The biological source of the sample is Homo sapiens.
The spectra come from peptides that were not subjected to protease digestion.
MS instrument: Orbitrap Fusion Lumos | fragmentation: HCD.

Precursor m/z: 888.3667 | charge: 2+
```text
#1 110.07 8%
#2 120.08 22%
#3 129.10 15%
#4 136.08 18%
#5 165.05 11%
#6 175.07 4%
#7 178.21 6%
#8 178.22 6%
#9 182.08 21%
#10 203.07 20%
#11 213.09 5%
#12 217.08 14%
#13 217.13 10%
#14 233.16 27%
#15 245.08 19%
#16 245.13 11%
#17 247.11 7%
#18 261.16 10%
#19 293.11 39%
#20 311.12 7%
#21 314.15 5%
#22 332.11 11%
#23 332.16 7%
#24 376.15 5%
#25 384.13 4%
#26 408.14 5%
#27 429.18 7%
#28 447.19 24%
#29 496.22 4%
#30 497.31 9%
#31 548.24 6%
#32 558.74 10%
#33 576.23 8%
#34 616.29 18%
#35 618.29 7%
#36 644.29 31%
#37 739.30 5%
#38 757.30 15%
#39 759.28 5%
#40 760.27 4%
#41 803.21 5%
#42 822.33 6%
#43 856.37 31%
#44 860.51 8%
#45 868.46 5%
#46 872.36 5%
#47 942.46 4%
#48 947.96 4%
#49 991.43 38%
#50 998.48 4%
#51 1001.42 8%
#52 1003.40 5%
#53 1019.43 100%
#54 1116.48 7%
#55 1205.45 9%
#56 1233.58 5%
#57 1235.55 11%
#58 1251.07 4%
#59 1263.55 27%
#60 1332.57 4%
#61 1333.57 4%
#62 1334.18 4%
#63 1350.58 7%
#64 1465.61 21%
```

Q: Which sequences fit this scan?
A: FLMDHPDYPFSDEY (confidence 0.99)

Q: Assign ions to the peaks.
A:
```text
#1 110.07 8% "imm H"
#2 120.08 22% "imm F"
#3 129.10 15% "none"
#4 136.08 18% "imm Y"
#5 165.05 11% "none"
#6 175.07 4% "SD-28 internal"
#7 178.21 6% "none"
#8 178.22 6% "none"
#9 182.08 21% "y1"
#10 203.07 20% "SD internal"
#11 213.09 5% "PD internal"
#12 217.08 14% "DE-28 internal"
#13 217.13 10% "PF-28 internal"
#14 233.16 27% "a2"
#15 245.08 19% "DE internal"
#16 245.13 11% "PF internal"
#17 247.11 7% "none"
#18 261.16 10% "b2"
#19 293.11 39% "y2-18"
#20 311.12 7% "y2"
#21 314.15 5% "PFS-18 internal"
#22 332.11 11% "SDE internal"
#23 332.16 7% "PFS internal"
#24 376.15 5% "PDY internal"
#25 384.13 4% "MDH internal"
#26 408.14 5% "y3-18"
#27 429.18 7% "none"
#28 447.19 24% "PFSD internal"
#29 496.22 4% "none"
#30 497.31 9% "none"
#31 548.24 6% "none"
#32 558.74 10% "b9^2+"
#33 576.23 8% "PFSDE internal"
#34 616.29 18% "a5"
#35 618.29 7% "none"
#36 644.29 31% "b5"
#37 739.30 5% "y6-18"
#38 757.30 15% "y6"
#39 759.28 5% "none"
#40 760.27 4% "none"
#41 803.21 5% "none"
#42 822.33 6% "none"
#43 856.37 31% "b7"
#44 860.51 8% "none"
#45 868.46 5% "none"
#46 872.36 5% "none"
#47 942.46 4% "none"
#48 947.96 4% "none"
#49 991.43 38% "a8"
#50 998.48 4% "none"
#51 1001.42 8% "b8-18"
#52 1003.40 5% "none"
#53 1019.43 100% "b8"
#54 1116.48 7% "b9"
#55 1205.45 9% "none"
#56 1233.58 5% "none"
#57 1235.55 11% "a10"
#58 1251.07 4% "none"
#59 1263.55 27% "b10"
#60 1332.57 4% "b11-18"
#61 1333.57 4% "b11-18 13C"
#62 1334.18 4% "none"
#63 1350.58 7% "b11"
#64 1465.61 21% "b12"
```

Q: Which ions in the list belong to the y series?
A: y1, y2 and y6.

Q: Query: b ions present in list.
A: b2, b5, b7, b8, b9, b10, b11 and b12.

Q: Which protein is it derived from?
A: Aldo-keto reductase family 1 member C4 (AKR1C4, P17516), residues 310 to 323.